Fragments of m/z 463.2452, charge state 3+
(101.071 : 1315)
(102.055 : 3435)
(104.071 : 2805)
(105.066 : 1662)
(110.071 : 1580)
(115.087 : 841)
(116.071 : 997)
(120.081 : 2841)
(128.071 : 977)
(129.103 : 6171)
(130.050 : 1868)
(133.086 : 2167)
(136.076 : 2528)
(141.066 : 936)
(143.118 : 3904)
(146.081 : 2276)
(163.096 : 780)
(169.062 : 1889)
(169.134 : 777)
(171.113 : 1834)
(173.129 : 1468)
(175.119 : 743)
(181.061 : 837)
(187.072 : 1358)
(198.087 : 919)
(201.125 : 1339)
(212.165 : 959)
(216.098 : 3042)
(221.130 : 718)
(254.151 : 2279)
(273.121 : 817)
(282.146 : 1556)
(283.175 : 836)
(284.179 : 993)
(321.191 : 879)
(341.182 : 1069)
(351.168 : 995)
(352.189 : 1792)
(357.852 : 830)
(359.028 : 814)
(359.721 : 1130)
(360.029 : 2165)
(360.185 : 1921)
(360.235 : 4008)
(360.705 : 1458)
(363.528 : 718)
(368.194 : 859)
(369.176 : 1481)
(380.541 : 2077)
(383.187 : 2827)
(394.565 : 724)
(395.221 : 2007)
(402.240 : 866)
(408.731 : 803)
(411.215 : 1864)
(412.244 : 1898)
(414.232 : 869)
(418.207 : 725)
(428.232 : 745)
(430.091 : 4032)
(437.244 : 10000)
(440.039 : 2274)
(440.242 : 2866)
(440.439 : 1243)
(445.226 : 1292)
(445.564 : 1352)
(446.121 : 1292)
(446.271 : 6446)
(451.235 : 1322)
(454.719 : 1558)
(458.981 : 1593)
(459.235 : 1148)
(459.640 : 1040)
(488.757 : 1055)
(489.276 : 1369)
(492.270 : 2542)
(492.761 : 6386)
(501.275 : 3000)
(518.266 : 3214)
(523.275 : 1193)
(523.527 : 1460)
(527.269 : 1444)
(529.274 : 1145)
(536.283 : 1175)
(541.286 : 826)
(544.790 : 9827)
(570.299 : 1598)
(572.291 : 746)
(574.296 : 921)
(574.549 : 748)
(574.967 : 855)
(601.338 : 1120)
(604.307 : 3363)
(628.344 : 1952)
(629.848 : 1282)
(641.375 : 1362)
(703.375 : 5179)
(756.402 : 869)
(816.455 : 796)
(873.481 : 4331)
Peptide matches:
* EGLSQGLVDREKG (99%)
Modifications: none
Formula: C57H98N18O22
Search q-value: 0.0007
Protein: Chromogranin-A (CHGA, P10645)
Protein's organism: Homo sapiens
Measured neutral mass: 1386.714 Da
Explained peaks: {"Q immonium": 101.071, "a1": 102.055, "b2-H2O": 169.062, "b2": 187.072, "int. SQG": 273.121, "b3-H2O": 282.146, "y6 2+": 352.189, "y10 3+": 363.528, "b4-H2O": 369.176, "y7 2+": 408.731, "y8 2+": 437.244, "y4": 489.276, "y9-H2O 2+": 492.270, "y9-NH3 2+": 492.761, "y9 2+": 501.275, "int. DREK": 529.274, "y10-NH3 2+": 536.283, "y10 2+": 544.790, "y11 2+": 601.338, "y5": 604.307, "y12 2+": 629.848, "y6": 703.375, "y7": 816.455, "y8": 873.481}

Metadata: organism=Homo sapiens. Conditions of this sample: genotype: wild type. No protease was added before measurement. Instrument for these spectra: Orbitrap Exploris 480.